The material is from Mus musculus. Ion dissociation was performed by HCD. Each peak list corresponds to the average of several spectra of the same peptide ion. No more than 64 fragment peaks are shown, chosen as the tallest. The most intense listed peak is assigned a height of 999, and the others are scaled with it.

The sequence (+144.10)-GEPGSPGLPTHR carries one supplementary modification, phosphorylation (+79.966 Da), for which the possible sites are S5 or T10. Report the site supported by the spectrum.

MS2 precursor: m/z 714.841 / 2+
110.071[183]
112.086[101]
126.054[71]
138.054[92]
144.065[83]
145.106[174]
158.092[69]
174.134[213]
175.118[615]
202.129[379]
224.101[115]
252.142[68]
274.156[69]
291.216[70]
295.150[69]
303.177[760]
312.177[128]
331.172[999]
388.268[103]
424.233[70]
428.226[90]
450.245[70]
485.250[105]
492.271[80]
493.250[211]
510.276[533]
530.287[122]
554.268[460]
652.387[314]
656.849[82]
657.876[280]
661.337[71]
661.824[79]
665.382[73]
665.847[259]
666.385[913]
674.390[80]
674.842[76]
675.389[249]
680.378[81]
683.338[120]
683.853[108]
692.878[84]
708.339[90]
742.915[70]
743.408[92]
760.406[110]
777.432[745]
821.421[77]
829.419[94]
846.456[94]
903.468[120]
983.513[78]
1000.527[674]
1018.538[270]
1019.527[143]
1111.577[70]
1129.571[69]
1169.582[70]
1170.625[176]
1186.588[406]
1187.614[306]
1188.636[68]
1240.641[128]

S5 bears the modification, and the peptide is (+144.10)-GEPGS(+79.97)PGLPTHR. Ion evidence (y(4) at 510.276, y(6) at 680.378 and y(7) at 777.432) fits S5, not T10.

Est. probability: 99%
What each peak is:
mz,ion
175.118,y(1) +R
312.177,y(2) +H
510.276,y(4) +PT
680.378,y(6) +GL
777.432,y(7) +P
202.129,b(1) +(+144.10)-G
331.172,b(2) +E
428.226,b(3) +P
485.250,b(4) +G
158.092,y(1)-NH3
295.150,y(2)-NH3
492.271,y(4)-H2O
493.250,y(4)-NH3
760.406,y(7)-NH3
846.456,y(8)-H3PO4
903.468,y(9)-H3PO4
1000.527,y(10)-H3PO4
1129.571,y(11)-H3PO4
554.268,b(5)-H3PO4
708.339,b(7)-H3PO4
821.421,b(8)-H3PO4
1019.527,b(10)-H3PO4
174.134,a(1)
303.177,a(2)
665.847,precursor-H3PO4²⁺
110.071,imm(H)
112.086,imm(R-NH3)
145.106,intact tag